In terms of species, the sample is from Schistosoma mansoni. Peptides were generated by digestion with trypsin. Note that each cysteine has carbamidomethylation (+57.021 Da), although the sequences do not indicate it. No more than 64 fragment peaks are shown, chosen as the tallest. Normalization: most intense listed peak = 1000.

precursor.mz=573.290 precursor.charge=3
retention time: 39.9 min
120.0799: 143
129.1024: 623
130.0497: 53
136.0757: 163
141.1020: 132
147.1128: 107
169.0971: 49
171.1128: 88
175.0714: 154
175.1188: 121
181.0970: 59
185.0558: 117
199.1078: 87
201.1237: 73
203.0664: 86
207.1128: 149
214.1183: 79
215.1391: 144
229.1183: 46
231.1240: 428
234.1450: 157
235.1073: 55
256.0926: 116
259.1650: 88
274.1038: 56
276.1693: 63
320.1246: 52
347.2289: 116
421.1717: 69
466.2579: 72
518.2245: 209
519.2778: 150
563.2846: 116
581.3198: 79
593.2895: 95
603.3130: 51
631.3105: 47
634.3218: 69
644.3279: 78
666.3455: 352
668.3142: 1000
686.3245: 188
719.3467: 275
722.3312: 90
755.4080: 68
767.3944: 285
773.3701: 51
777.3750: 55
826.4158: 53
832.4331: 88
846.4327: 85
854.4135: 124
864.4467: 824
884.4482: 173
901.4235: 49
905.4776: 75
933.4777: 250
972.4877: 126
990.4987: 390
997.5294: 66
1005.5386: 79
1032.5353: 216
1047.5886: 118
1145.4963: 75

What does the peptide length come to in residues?
Residue count: 16.

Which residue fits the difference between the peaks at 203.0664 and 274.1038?
For a gap of 71.0374, the match is alanine (A), with residue mass 71.0371.

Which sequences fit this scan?
DSAFKHPAPTFGDLSK [near certain]

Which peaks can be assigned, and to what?
- b6-H2O, 668.3142
- y8, 864.4467
- y1-H2O, 129.1024
- y6, 666.3455
- y7, 767.3944
- y10, 1032.5353
- internal PTFGD, 518.2245
- b6, 686.3245
- y2, 234.1450
- a2, 175.0714
- y5, 519.2778
- immonium F, 120.0799
- internal PA-CO, 141.1020
- b8, 854.4135
- b2-H2O, 185.0558
- b3-H2O, 256.0926
- y3, 347.2289
- y1, 147.1128
- internal PT-CO, 171.1128
- internal PT, 199.1078
- b2, 203.0664
- y8-H2O, 846.4327
- internal LS, 201.1237
- b4, 421.1717
- internal PT-H2O, 181.0970
- b3, 274.1038
- b15-H2O²⁺, 777.3750
- a8, 826.4158
- internal FGD, 320.1246
- internal PA, 169.0971
- internal PTFGDL, 631.3105
- internal DL, 229.1183
Probably mixed in: IRQLEDELESTETR [z=3] - y1 175.1188, y2 276.1693, y5 593.2895, y6 722.3312, b6 755.4080, b7 884.4482, b8 997.5294